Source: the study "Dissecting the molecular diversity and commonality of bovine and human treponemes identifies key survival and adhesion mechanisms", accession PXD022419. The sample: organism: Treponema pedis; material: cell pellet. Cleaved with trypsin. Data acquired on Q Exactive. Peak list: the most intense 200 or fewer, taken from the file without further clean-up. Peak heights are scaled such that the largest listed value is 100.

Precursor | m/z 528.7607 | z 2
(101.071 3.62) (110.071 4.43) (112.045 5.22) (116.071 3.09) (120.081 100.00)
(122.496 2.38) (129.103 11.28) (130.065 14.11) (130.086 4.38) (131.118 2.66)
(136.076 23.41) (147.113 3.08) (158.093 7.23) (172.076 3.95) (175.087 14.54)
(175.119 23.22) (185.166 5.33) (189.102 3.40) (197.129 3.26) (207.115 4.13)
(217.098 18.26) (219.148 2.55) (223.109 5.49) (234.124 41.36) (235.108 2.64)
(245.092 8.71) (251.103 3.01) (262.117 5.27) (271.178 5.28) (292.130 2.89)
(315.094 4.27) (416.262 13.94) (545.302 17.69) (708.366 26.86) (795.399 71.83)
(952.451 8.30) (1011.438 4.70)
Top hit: NFSYEQIR
Chance of being right: 0.99
Other contenders: none close
Calculated monoisotopic mass: 1055.5036 Da | Share of listed intensity explained: 78% | Bonds covered: 5 of 7 | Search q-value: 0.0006 | Residues whose order the peaks leave open: N1-F2, Q6-I7
Peak annotations: y1 = 175.119 | y3 = 416.262 | y4 = 545.302 | y5 = 708.366 | y6 = 795.399 | b2 = 262.117 | y1-NH3 = 158.093 | y2-NH3 = 271.178 | b2-NH3 = 245.092 | a2 = 234.124 | int. FS-H2O = 217.098 | int. SY-CO = 223.109 | int. FS = 235.108 | int. SY = 251.103 | immonium Q = 101.071 | immonium F = 120.081 | immonium Y = 136.076